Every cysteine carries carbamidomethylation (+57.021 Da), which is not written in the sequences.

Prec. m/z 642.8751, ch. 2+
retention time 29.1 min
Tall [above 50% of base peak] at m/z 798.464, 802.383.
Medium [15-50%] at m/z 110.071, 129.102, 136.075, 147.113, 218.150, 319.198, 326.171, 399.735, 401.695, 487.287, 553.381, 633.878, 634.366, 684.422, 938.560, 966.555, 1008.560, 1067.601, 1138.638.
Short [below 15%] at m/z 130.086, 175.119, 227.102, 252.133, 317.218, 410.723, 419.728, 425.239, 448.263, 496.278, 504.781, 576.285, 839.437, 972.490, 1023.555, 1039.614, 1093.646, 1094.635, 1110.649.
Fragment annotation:
  147.11 y1
  218.15 y2
  319.20 y3
  487.29 y5
  553.38 b5
  684.42 b6
  798.46 b7
  399.74 b7 2+
  448.26 b8 2+
  966.56 b9
  1067.60 b10
  1138.64 b11
  129.10 y1-H2O
  130.09 y1-NH3
  938.56 a9
  1039.61 a10
  1110.65 a11
  634.37 precursor-NH3 2+
Top candidate: RAILVMNPATAK
Estimated probability: 0.99
Other possibilities: none
Mods: none | Molecular formula: C56H101N17O15S | Monoisotopic mass: 1283.7384 Da | Precursor error: -2.1 ppm | Cleavages seen: 7 of 11 | Measured neutral mass: 1283.736 Da | Residues whose order the peaks leave open: R1-V5

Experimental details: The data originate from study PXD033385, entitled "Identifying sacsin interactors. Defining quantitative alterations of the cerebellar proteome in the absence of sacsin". The study's record names Homo sapiens and Mus musculus. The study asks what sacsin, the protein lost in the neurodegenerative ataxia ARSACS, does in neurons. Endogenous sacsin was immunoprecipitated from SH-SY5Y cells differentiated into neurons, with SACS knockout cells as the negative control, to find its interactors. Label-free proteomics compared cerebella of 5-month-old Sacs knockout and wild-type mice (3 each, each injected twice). Experimental condition: strain: C57BL/6; material: cerebellum; genotype: wild type; extract: whole tissue lysate (8 M urea); method: Orbitrap Exploris 480. Digestion of the proteins employed trypsin. Fragmentation used: HCD.